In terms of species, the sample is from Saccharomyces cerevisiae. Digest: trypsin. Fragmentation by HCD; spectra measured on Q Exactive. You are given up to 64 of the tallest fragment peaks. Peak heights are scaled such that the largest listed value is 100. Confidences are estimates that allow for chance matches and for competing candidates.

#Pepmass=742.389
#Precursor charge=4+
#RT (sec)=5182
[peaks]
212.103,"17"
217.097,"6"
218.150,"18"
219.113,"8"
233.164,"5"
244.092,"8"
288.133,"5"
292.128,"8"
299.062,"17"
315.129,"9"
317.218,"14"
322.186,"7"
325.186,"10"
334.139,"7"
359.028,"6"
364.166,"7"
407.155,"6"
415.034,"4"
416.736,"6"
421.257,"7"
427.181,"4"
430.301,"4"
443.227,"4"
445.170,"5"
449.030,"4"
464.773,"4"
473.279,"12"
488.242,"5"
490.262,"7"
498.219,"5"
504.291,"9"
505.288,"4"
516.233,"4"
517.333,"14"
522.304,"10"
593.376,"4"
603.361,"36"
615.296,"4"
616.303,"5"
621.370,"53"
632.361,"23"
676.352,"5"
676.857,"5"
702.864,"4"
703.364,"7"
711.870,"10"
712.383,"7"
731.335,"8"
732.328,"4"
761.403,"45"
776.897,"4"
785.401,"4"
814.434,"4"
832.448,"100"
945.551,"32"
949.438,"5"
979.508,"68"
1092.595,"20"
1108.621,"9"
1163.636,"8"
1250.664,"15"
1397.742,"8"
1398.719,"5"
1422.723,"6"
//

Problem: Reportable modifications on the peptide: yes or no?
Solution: No, none to report.

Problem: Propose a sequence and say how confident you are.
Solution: LAHVTVPNLYQDAFFSALFAEDSLVAK (very strong, 99%)

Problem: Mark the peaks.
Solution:
mz,ion
212.10,int(PN)
218.15,y2
219.11,int(AF)
244.09,int(QD)
292.13,int(YQ)
315.13,int(QDA)
317.22,y3
322.19,b3
325.19,int(PNL)
334.14,int(DAF)
407.16,int(YQD)
416.74,b8 2+
421.26,b4
430.30,y4
473.28,b9 2+
490.26,y9 2+
504.29,b5-H2O
517.33,y5
522.30,b5
593.38,a6
603.36,b6-H2O
621.37,b6
632.36,y6
676.35,b12 2+
676.86,b12 2+ 13C
702.86,b13-H2O 2+
703.36,b13-NH3 2+
711.87,b13 2+
731.34,int(PNLYQD)
761.40,y7
776.90,b14-NH3 2+
785.40,b14 2+
814.43,y8-H2O
832.45,y8
945.55,b9
979.51,y9
1092.60,y10
1108.62,b10
1163.64,y11
1250.66,y12
1397.74,y13
1422.72,b13

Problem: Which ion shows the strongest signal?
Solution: What appears at m/z 832.448 is y8, namely the last 8 residues (AEDSLVAK), charge 1+.

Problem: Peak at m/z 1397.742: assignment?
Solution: The identity of the m/z 1397.742 peak is y13: the last 13 residues (FSALFAEDSLVAK), charge 1+.